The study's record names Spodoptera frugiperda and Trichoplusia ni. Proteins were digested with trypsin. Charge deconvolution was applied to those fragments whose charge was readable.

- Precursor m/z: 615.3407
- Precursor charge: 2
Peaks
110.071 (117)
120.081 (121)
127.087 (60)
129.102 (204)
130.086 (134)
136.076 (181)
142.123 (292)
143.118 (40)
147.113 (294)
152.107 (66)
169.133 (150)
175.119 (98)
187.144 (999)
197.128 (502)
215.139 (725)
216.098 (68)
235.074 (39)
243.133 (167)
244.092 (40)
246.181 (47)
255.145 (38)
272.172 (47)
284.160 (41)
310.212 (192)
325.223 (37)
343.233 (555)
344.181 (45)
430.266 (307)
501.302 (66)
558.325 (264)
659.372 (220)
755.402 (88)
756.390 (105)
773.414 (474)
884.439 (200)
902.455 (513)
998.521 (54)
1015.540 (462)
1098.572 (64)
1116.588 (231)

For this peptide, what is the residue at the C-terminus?
Lysine (K).

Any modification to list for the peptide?
No, none to report.

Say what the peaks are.
y1 +K = 147.11, y2 +V = 246.18, y3 +P = 343.23, y4 +S = 430.27, y5 +A = 501.30, y6 +G = 558.33, y7 +T = 659.37, y8 +N = 773.41, y9 +E = 902.46, y10 +L = 1015.54, y11 +T = 1116.59, b2 +IT = 215.14, y1-H2O = 129.10, y1-NH3 = 130.09, y3-H2O = 325.22, y8-H2O = 755.40, y8-NH3 = 756.39, y9-H2O = 884.44, y10-NH3 = 998.52, y11-H2O = 1098.57, b2-H2O = 197.13, b3-H2O = 310.21, a2 = 187.14, internal NT = 216.10, internal LE = 243.13, internal EN = 244.09, internal SPV = 284.16, internal TLE = 344.18

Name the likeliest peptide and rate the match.
1) ITLENTGASPVK | 0.95

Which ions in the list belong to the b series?
b2.

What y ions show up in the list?
y1, y2, y3, y4, y5, y6, y7, y8, y9, y10 and y11.